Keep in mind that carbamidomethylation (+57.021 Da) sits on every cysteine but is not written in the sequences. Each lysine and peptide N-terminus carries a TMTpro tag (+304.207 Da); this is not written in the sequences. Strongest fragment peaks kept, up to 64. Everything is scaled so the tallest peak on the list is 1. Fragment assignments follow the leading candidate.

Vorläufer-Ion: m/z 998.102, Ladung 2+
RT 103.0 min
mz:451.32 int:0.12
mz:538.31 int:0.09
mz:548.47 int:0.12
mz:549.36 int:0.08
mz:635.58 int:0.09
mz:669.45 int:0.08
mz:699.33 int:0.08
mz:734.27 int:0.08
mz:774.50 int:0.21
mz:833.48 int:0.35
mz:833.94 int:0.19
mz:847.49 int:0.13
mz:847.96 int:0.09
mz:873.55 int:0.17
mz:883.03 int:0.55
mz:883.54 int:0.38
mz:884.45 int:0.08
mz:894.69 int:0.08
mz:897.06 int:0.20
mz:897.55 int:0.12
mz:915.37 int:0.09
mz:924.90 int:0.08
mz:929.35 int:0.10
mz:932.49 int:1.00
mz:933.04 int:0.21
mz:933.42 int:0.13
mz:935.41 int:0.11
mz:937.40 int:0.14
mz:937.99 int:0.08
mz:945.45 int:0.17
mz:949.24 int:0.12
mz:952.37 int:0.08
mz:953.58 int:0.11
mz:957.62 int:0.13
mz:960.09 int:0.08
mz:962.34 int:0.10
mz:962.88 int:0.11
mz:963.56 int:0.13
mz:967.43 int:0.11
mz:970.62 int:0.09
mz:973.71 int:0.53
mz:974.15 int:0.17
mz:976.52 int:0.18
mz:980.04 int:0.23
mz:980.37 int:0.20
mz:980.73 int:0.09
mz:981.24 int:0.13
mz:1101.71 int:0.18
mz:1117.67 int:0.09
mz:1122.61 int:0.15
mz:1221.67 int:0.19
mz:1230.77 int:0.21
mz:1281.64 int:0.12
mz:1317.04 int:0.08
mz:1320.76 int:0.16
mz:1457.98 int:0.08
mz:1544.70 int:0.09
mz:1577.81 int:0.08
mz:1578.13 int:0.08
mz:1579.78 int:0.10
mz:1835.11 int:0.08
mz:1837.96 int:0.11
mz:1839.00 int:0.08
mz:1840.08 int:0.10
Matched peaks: y1 = 451.32, y2 = 538.31, y5 = 894.69, y7 = 1122.61, y8 = 1221.67, y9 = 1320.76, y12 = 1577.81, b5 = 774.50, b6 = 873.55, b8 = 1101.71, b9 = 1230.77, b11 = 1457.98, y6-NH3 = 976.52
Proposed peptide: LGSIVVEVENLSK, fairly confident, 90%
Modifications: only the fixed ones; Molecular formula: C77[13C]14H157N17[15N]4O27; Calculated monoisotopic mass: 1994.1909 Da; Share of listed intensity explained: 19%; Cleavages seen: 8 of 12; Protein match: Energy-dependent translational throttle protein EttA (ettA, A0A291Q8M3); Organism: Streptomyces formicae; Measured neutral mass: 1994.189 Da; Order not fixed by the main ion series: G2-I4, E7-V8, N10-L11

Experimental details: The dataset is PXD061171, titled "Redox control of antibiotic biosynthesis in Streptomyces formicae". In terms of species, the sample is from Streptomyces formicae. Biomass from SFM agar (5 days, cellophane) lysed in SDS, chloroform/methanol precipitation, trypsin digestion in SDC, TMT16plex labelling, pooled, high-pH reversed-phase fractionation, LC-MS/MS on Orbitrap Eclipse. The sample: material: whole-cell biomass; medium: SFM agar; time: 5 days growth. Proteolytic enzyme: trypsin. Data were collected with CID fragmentation on Orbitrap Eclipse. The fragment scans are low resolution (about ±0.5 m/z).